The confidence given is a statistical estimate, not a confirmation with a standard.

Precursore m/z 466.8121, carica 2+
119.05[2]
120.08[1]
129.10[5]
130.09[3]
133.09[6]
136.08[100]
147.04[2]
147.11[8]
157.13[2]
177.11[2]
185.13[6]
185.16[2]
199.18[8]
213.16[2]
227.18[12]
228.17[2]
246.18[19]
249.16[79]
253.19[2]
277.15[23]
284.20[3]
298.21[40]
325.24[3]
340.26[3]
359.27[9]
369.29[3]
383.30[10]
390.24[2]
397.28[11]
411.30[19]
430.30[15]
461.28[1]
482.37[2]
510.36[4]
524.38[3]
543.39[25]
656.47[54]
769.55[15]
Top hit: YLILAIVK, near certain, 99%
Elemental formula: C47H81N9O10
Explained intensity: 92%
Bond coverage: 7 of 7
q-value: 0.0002
Observed mass: 931.610 Da
Annotated peaks: y1 (147.11) | y2 (246.18) | y3 (359.27) | y4 (430.30) | y5 (543.39) | y6 (656.47) | y7 (769.55) | b2 (277.15) | b3 (390.24) | y1-H2O (129.10) | y1-NH3 (130.09) | y2-H2O (228.17) | a2 (249.16) | int LA-CO (157.13) | int LA (185.13) | int IV-CO (185.16) | int LI-CO (199.18) | int IV (213.16) | int LI (227.18) | int AIV (284.20) | int ILA (298.21) | int LIL (340.26) | int LAIV (397.28) | int LILA (411.30) | imm Y (136.08)

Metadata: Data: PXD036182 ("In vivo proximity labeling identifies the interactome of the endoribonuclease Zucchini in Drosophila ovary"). Sample from Drosophila melanogaster. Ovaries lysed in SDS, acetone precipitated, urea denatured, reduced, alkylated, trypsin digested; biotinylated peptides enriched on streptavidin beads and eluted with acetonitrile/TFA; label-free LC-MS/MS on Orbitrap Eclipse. Conditions of this sample: material: ovary; genotype: transgenic Zucchini-TurboID; treatment: bait: Zucchini-TurboID; extract: streptavidin-enriched biotinylated peptides. Digest: trypsin. Measured on Orbitrap Eclipse (HCD).